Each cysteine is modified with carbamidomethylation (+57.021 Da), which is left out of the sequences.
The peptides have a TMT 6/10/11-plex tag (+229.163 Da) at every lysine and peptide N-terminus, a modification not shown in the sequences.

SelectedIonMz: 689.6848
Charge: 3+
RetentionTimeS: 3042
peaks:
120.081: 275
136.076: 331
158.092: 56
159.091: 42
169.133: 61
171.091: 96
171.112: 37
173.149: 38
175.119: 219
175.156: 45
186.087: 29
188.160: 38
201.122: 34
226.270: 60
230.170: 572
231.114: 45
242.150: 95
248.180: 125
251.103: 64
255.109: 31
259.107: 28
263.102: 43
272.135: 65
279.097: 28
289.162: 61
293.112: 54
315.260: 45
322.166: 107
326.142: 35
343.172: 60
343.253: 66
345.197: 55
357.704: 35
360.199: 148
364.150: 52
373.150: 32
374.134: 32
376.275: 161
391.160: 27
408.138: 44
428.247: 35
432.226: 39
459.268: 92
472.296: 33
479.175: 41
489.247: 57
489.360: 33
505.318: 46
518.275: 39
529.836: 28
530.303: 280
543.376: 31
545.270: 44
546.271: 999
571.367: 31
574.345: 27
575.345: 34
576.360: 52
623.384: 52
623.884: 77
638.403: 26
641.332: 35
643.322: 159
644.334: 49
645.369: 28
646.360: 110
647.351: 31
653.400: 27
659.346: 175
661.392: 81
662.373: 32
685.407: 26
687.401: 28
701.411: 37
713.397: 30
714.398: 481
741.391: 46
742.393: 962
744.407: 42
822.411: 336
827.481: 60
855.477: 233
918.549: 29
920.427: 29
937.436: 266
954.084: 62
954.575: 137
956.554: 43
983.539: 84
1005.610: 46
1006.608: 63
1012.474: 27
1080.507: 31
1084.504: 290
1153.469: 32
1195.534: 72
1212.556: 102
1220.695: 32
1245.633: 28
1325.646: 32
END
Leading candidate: DSGGPVLQFDYEAVANR
Match confidence: 99%
Competing matches: none found
Modified residues: only the fixed ones | Molecular formula: C88[13C]4H140N23[15N]O30 | Calculated monoisotopic mass: 2066.0272 Da | Precursor mass error: +2.6 ppm | Explained intensity: 72% | Cleavages seen: 16 of 16 | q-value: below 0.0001 | Taxon: Homo sapiens | Neutral mass: 2066.033 Da
Fragment ions: 175.119 is y1 +R, 289.162 is y2 +N, 360.199 is y3 +A, 459.268 is y4 +V, 530.303 is y5 +A, 659.346 is y6 +E, 822.411 is y7 +Y, 937.436 is y8 +D, 1084.504 is y9 +F, 1212.556 is y10 +Q, 1325.646 is y11 +L, 345.197 is b1 +D, 432.226 is b2 +S, 489.247 is b3 +G, 546.271 is b4 +G, 643.322 is b5 +P, 742.393 is b6 +V, 855.477 is b7 +L, 983.539 is b8 +Q, 1245.633 is b10 +FD, 158.092 is y1-NH3, 272.135 is y2-NH3, 343.172 is y3-NH3, 641.332 is y6-H2O, 1195.534 is y10-NH3, 518.275 is a4, 714.398 is a6, 827.481 is a7, 171.112 is internal AV, 186.087 is internal AN, 242.150 is internal LQ, 251.103 is internal DY-CO, 263.102 is internal FD, 279.097 is internal DY, 293.112 is internal YE, 364.150 is internal YEA, 391.160 is internal QFD, 408.138 is internal DYE, 479.175 is internal DYEA, 120.081 is immonium F, 136.076 is immonium Y, 230.170 is intact tag

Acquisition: Source organism: Homo sapiens. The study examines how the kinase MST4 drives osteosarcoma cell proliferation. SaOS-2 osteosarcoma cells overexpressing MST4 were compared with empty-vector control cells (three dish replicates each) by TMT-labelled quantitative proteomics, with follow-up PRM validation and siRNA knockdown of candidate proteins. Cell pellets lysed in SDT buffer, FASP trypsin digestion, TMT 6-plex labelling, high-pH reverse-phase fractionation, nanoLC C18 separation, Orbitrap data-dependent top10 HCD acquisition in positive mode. Sample conditions: strain: SaOS-2; material: osteosarcoma cells; tmt mix: MST4 overexpression and empty vector control, three replicates each. Digest: trypsin. MS2 spectra: HCD, acquired on Orbitrap Fusion.